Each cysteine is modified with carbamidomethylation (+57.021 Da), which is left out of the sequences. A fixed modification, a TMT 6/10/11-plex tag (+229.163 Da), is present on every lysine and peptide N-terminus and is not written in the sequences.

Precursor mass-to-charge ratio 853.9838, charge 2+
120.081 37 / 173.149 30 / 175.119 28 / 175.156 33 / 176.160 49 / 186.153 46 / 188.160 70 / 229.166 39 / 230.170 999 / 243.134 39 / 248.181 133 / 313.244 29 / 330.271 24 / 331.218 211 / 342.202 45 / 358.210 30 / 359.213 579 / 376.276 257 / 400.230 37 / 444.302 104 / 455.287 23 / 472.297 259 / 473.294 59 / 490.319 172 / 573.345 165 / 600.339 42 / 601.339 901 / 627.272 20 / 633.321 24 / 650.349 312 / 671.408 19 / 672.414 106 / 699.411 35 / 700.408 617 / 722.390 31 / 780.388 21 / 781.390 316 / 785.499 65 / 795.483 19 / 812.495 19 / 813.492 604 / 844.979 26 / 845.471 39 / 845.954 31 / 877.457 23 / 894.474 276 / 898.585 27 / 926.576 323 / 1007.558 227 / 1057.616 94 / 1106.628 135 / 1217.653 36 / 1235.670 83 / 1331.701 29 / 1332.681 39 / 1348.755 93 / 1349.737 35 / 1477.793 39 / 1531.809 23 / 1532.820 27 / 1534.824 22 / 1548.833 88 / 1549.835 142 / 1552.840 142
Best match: ELEVLLMCNK
How sure: 99%
PTMs: only the fixed ones
Theoretical neutral mass: 1705.9512 Da
Error: +1.1 ppm
Bonds covered: 9 of 9
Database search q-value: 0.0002
Protein match: Large ribosomal subunit protein eL32 (RPL32, P62910)
Protein's organism: Homo sapiens
Precursor neutral mass: 1705.953 Da
Identified fragments: whole tag (230.170); internal LE (243.134); a1 (331.218); internal LEV (342.202); b1 (359.213); y1 (376.276); a2 (444.302); internal LEVL (455.287); b2 (472.297); y2-NH3 (473.294); y2 (490.319); a3 (573.345); b3 (601.339); y3-NH3 (633.321); y3 (650.349); a4 (672.414); b4 (700.408); y4 (781.390); a5 (785.499); b5-H2O (795.483); b5 (813.492); precursor-H2O(2+) (844.979); precursor-NH3(2+) (845.471); y5 (894.474); a6 (898.585); b6 (926.576); y6 (1007.558); b7 (1057.616); y7 (1106.628); b8 (1217.653); y8 (1235.670); b9 (1331.701); y9 (1348.755)

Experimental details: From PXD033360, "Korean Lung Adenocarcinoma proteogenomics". Species sampled: Homo sapiens. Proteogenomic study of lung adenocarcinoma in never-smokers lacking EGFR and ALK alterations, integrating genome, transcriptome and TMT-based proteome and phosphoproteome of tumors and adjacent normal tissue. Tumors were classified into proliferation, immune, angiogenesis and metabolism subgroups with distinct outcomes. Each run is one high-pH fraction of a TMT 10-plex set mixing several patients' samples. Sample details: material: lung tissue; clinical group: never-smoker lung adenocarcinoma without EGFR or ALK alteration; extract: tryptic peptides, high-pH reversed-phase fraction, global proteome; fraction: 4. Digestion enzyme: trypsin. Setup: Q Exactive, HCD.